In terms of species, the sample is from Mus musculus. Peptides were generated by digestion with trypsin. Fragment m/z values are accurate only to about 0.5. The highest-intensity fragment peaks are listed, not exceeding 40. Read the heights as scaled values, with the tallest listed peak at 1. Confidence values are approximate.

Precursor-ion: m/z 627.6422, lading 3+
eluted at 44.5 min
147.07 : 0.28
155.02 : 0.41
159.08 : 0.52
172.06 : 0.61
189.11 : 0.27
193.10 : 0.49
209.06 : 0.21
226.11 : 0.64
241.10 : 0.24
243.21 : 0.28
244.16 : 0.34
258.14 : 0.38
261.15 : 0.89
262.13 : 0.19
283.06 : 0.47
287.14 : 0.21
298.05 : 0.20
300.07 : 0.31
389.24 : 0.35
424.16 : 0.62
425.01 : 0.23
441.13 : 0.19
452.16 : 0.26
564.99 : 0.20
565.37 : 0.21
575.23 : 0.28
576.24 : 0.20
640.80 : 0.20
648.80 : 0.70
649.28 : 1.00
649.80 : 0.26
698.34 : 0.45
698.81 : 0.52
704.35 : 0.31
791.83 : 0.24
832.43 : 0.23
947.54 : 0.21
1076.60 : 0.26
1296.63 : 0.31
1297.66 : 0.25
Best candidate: GNQWVGYEDKESVKNK, probability 99%
PTMs: none; Molecular formula: C82H125N23O28; Bonds covered: 12 of 15; Protein: Chitinase-3-like protein 1 (Chi3l1, Q61362); Organism: Mus musculus
Marked peaks:
649.28	y11++
261.15	y2
172.06	b2
159.08	immonium W
698.81	y12++
283.06	b3-NH3
155.02	b2-NH3
389.24	y3
300.07	b3
704.35	y6
1296.63	y11
243.21	y2-H2O
147.07	y1
575.23	y5
1076.60	y9
1297.66	y11 13C
791.83	y13++
832.43	y7
947.54	y8